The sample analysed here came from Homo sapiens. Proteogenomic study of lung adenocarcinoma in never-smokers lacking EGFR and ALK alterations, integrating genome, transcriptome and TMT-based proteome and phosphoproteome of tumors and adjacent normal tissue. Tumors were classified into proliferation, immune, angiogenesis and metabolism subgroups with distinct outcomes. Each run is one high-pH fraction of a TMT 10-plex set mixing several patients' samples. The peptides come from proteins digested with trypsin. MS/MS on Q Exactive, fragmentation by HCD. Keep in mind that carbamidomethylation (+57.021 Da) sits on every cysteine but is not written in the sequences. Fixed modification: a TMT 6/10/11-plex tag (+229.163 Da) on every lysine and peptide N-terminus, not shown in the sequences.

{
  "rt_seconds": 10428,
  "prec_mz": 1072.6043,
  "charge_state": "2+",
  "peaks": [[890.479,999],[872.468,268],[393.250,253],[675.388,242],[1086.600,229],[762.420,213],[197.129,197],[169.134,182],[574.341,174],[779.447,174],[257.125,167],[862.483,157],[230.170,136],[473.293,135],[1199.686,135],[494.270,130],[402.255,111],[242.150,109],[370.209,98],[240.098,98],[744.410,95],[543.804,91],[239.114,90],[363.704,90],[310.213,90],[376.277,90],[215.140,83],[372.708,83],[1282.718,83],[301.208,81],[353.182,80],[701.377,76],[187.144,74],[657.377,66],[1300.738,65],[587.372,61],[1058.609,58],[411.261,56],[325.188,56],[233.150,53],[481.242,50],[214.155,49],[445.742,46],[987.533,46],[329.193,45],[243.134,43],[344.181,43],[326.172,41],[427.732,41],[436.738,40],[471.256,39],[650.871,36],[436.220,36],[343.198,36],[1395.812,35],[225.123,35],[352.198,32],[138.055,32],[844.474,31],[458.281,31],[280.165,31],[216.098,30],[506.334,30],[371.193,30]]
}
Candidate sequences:
- ATATTSQPVLTIQQIETI - 99%
Molecular formula: C91[13C]4H163N22[15N]O32 | Error: +0.1 ppm | Bond coverage: 12 of 17 | Source protein: Active breakpoint cluster region-related protein (ABR, Q12979) | Protein positions: 122-139 | Observed mass: 2143.194 Da | Peptide ends: one end was not made by the enzyme
Peak labels: {"233.150": "y2 +TI", "844.474": "y7", "1058.609": "y9 +LT", "301.208": "b1 +A", "402.255": "b2 +T", "473.293": "b3 +A", "574.341": "b4 +T", "675.388": "b5 +T", "762.420": "b6 +S", "890.479": "b7 +Q", "987.533": "b8 +P", "1086.600": "b9 +V", "1199.686": "b10 +L", "1300.738": "b11 +T", "215.140": "y2-H2O", "344.181": "y3-H2O", "657.377": "b5-H2O", "744.410": "b6-H2O", "872.468": "b7-H2O", "1282.718": "b11-H2O", "1395.812": "b12-H2O", "862.483": "a7", "169.134": "int PV-CO", "197.129": "int PV", "214.155": "int IQ-CO", "216.098": "int SQ", "225.123": "int IE-H2O", "242.150": "int IQ", "243.134": "int IE", "257.125": "int QQ", "310.213": "int PVL", "325.188": "int QPV", "343.198": "int TIQ", "353.182": "int QIE-H2O", "370.209": "int IQQ", "371.193": "int QIE", "411.261": "int PVLT", "471.256": "int TIQQ", "230.170": "intact tag"}